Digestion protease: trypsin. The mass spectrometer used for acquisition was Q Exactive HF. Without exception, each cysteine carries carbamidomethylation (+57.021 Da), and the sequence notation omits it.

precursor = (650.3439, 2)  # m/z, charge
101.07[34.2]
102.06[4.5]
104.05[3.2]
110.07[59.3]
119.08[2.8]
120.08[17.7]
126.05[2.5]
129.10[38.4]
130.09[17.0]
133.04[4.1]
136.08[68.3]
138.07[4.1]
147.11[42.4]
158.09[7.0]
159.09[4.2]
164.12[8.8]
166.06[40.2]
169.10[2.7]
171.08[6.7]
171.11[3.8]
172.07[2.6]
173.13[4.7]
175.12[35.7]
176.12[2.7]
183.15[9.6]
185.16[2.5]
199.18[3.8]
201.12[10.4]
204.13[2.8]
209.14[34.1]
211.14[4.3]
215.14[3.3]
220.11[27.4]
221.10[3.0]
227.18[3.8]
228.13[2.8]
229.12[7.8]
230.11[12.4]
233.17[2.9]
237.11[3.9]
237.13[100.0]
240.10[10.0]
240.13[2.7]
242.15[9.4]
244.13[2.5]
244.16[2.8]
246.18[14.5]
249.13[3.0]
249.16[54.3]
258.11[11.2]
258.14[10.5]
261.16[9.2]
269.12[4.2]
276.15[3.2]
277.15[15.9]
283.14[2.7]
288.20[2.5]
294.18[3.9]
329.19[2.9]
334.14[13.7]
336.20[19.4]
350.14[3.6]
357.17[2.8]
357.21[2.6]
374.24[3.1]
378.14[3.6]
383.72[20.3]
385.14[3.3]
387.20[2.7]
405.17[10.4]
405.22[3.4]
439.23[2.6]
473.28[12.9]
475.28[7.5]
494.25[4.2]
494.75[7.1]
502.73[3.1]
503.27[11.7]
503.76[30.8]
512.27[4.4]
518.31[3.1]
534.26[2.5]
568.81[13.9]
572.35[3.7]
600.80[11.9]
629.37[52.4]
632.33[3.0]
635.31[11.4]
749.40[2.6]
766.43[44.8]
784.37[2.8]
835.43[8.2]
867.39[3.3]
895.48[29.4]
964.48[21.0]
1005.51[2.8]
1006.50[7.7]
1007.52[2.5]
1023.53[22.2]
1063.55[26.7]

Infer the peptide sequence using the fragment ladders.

With m/z 650.3439 and charge 2+, the precursor has a neutral mass of 1298.673 Da.

Reading the y ions from the C-terminus, with water plus a proton (19.018) as the start:
y1 175.12: +156.10 = R
y2 288.20: +113.08 = L/I
y4 473.28: +185.08 = a gap that fits A + N, or G + Q (order open)
y5 572.35: +99.07 = V
y6 629.37: +57.02 = G
y7 766.43: +137.06 = H
y8 895.48: +129.05 = E
y9 1023.53: +128.05 = Q
MH+ exceeds the last y ion by 276.15, corresponding to a gap that fits L/I + Y (order open)

Starting from a proton (1.007), the b series reads from the N-terminus:
b2 277.15: +276.14 = a gap that fits L/I + Y (order open)
b4 534.26: +257.11 = a gap that fits A + W, or E + Q (order open)

From these steps alone: (276.14 Da)QEHGV(185.08 Da)LR. Each L may be isoleucine.

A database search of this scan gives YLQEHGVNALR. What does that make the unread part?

276.14: YL, 276.147 by calculation
185.08: NA, 185.080 by calculation
The peptide's calculated mass is 1298.673 Da.

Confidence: very strong
Peak identities: imm. Q (101.07), imm. E (102.06), imm. H (110.07), imm. Y (136.08), y1-17 (158.09), y1 (175.12), internal-QE-28 (230.11), internal-QE-18 (240.10), internal-LQ (242.15), a2 (249.16), internal-QE (258.11), b2 (277.15), y2 (288.20), y7^2 (383.72), b3-18 (387.20), y4 (473.28), y9-18^2 (503.27), y9-17^2 (503.76), y9^2 (512.27), b4 (534.26), y10^2 (568.81), y5 (572.35), y6 (629.37), y7-17 (749.40), y7 (766.43), y8 (895.48), y9-18 (1005.51), y9-17 (1006.50), y9 (1023.53)